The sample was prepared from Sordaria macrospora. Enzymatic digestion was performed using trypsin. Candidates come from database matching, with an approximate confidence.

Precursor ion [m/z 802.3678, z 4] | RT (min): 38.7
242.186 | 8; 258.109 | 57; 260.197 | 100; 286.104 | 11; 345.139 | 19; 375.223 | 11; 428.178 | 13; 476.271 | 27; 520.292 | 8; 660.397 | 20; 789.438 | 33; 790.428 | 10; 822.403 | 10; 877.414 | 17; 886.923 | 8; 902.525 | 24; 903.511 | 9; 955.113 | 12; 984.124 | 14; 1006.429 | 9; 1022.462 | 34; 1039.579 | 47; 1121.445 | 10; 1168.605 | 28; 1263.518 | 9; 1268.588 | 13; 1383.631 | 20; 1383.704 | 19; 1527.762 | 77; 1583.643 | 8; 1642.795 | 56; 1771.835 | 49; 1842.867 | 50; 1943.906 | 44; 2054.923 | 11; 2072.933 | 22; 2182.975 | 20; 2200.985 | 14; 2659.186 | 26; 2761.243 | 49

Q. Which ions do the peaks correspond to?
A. {"242.186": "y2-H2O", "258.109": "b3", "260.197": "y2", "345.139": "b4", "375.223": "y3", "428.178": "b5-H2O", "476.271": "y4", "520.292": "y9++", "660.397": "y6", "789.438": "y7", "877.414": "y16-H2O++", "902.525": "y8", "1006.429": "b10", "1039.579": "y9", "1168.605": "y10", "1263.518": "b12", "1383.704": "y12", "1527.762": "y14", "1642.795": "y15", "1771.835": "y16", "1842.867": "y17", "1943.906": "y18", "2054.923": "y19-H2O", "2072.933": "y19", "2182.975": "y20-H2O", "2200.985": "y20", "2761.243": "y25"}

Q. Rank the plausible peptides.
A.
* AADSTTDSEKQETAEDGSSQEHIEALTDLK [very high]

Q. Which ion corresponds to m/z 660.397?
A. The peak at m/z 660.397 belongs to y6, i.e. the last 6 residues (ALTDLK), charge 1+.

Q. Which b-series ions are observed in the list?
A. b3, b4, b10 and b12.